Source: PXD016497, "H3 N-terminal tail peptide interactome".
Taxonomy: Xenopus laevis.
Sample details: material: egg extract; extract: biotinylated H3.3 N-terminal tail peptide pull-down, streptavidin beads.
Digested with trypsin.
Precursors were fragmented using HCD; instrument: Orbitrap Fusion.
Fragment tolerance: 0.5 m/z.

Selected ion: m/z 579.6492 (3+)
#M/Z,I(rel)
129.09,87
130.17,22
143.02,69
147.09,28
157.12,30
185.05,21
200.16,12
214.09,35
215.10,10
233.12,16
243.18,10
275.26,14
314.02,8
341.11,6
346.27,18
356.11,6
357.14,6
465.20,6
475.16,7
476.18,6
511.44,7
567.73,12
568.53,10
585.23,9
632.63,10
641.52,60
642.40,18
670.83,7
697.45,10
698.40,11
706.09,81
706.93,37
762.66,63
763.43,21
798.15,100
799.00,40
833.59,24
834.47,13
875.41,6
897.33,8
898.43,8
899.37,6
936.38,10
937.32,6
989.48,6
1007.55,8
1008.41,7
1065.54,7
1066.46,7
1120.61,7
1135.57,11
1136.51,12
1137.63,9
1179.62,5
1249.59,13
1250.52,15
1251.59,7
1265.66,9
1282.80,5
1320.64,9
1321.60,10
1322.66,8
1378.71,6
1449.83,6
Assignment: AAALEFLNRFEEAKK
Conf.: 0.99
Modifications: none
Calculated mass: 1735.9257 Da
Intensity explained: 54%
Cleavages seen: 10 of 14
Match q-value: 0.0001
Precursor neutral mass: 1735.926 Da
Peak annotations: y1 (147.09) | y2 (275.26) | y3 (346.27) | y4 (475.16) | y8²⁺ (511.44) | y10²⁺ (641.52) | y11²⁺ (706.09) | y12²⁺ (762.66) | y13²⁺ (798.15) | y14²⁺ (833.59) | b2 (143.02) | b3 (214.09) | y1-H2O (129.09) | b6-H2O (585.23) | b7-H2O (698.40) | y9²⁺ or b10²⁺ (567.73)